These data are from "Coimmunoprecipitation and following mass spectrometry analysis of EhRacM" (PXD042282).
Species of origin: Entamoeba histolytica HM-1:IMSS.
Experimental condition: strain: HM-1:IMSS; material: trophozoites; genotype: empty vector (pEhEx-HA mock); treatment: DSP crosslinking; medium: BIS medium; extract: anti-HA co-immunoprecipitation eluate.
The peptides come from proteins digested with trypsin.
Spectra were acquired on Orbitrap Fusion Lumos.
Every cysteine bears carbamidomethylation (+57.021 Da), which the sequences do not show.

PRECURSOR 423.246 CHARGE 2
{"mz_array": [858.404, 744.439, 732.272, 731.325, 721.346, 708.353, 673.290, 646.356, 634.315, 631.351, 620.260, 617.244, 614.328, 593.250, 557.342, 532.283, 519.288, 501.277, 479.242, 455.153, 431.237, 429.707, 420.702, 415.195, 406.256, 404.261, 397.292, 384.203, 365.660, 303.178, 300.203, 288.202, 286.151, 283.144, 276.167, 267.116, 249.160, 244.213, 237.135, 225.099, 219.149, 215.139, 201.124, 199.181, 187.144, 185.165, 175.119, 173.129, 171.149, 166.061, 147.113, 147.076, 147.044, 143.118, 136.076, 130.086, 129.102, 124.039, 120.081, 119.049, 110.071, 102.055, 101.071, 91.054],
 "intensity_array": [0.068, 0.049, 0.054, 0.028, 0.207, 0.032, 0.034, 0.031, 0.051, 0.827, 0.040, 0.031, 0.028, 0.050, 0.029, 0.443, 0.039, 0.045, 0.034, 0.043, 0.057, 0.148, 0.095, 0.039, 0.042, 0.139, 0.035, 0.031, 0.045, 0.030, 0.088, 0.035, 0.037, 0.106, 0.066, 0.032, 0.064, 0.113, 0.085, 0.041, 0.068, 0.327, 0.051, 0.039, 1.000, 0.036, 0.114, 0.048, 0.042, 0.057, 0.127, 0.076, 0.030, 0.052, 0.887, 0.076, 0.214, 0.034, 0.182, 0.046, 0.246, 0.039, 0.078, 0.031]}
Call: TLVTQQR (99%)
PTMs: none; Calculated mass: 844.4767 Da; Explained intensity: 40%; Bonds covered: 6 of 6; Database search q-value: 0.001; From protein: Ras-GAP domain-containing protein (EHI_185440, B1N493); Protein's organism: Entamoeba histolytica; Observed mass: 844.477 Da; Stretches of unproven order: none
Peak annotations: {"101.07": "immonium Q", "175.12": "y1", "187.14": "a2", "215.14": "b2", "286.15": "y2-NH3", "303.18": "y2", "431.24": "y3", "532.28": "y4", "614.33": "y5-NH3", "631.35": "y5", "744.44": "y6"}
Further peaks fit a co-eluting peptide: YFVHSDDTRK (3+), giving y1 147.11, y3 404.26, y4 519.29, y5 634.32, y6 721.35, y7 858.40